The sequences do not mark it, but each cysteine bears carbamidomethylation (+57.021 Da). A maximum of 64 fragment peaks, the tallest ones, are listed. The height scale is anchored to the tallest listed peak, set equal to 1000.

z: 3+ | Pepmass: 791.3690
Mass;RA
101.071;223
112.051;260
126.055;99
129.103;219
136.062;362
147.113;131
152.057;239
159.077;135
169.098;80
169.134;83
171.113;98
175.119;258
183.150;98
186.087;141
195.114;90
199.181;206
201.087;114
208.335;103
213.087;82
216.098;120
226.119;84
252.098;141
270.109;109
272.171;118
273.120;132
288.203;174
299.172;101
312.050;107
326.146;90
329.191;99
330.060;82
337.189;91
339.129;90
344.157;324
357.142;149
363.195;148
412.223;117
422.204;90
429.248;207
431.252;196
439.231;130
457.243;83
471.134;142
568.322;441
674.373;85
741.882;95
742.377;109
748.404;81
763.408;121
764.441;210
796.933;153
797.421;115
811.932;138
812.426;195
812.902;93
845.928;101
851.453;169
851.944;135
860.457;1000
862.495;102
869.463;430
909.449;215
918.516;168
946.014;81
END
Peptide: ASQGLPPGS[Phospho]RGS[Phospho]QAGPPVPQAPR [moderate, 80%]
Precursor neutral mass: 2371.085 Da
Interpreted peaks: 101.071 (imm Q), 159.077 (b2), 175.119 (y1), 226.119 (int AGP), 270.109 (b3-NH3), 272.171 (y2), 273.120 (int SQG), 299.172 (int QGL), 326.146 (b4-H2O), 344.157 (b4), 429.248 (a5), 431.252 (y8++), 439.231 (b5-H2O), 457.243 (b5), 568.322 (y5), 764.441 (y7), 909.449 (y18-H3PO4++), 918.516 (y9)

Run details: The sample was obtained from Neurospora crassa. Recorded for this sample: strain: FGSC 2489; genotype: wild type; medium: Vogel's salts, pre-grown on 2% sucrose; treatment: D-xylose; dose: 2 mM; time: 2 minute; extract: IMAC phosphopeptide enrichment. The sample was digested using trypsin. Run on Q Exactive.